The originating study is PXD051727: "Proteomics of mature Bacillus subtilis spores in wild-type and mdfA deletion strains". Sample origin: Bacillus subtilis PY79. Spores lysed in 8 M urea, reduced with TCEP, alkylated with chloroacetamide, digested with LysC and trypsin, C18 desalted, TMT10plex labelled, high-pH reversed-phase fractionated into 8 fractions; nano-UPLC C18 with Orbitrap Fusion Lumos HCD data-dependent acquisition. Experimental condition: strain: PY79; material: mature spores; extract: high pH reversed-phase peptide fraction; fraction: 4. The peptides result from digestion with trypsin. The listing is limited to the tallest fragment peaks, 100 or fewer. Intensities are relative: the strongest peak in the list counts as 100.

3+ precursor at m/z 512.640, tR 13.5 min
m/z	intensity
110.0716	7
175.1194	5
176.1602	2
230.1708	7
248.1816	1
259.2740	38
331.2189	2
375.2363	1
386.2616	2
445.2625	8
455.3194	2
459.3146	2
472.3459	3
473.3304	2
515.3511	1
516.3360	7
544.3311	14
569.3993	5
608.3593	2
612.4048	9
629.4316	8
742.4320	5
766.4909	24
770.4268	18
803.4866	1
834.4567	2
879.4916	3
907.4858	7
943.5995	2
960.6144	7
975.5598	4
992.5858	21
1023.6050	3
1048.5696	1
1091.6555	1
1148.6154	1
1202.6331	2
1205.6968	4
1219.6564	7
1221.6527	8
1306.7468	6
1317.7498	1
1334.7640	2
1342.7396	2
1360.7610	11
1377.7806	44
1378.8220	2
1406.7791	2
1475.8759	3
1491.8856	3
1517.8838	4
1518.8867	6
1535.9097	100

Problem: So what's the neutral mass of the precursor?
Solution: It is 1534.898 Da, since (m/z − 1.00728) × 3 gives that value.

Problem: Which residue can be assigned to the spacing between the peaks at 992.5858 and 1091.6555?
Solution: A residue mass of 99.0684, that of valine (V), matches the observed gap of 99.0697.

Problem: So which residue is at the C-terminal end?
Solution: R = arginine.

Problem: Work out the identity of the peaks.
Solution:
* 175.1194 = y1+ +R
* 629.4316 = y3+ +PK(tmt)
* 766.4909 = y4+ +H
* 992.5858 = y6+ +PE
* 1091.6555 = y7+ +V
* 1205.6968 = y8+ +N
* 331.2189 = b1+ +(tmt)-T
* 445.2625 = b2+ +N
* 544.3311 = b3+ +V
* 770.4268 = b5+ +PE
* 907.4858 = b6+ +H
* 515.3511 = y2-NH3+
* 612.4048 = y3-NH3+
* 375.2363 = y4-NH3++
* 975.5598 = y6-NH3+
* 516.3360 = a3+
* 742.4320 = a5+
* 879.4916 = a6+
* 1535.9097 = precursor+
* 110.0716 = Imm-H
* 230.1708 = whole tag

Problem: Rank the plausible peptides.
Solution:
  (tmt)-TNVPEHPK(tmt)R (confidence 0.99)

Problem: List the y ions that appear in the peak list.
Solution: y1, y3, y4, y6, y7 and y8.

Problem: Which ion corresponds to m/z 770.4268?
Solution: m/z: 770.4268 | Ion: b5+ | Description: the first 5 residues (TNVPE), charge 1+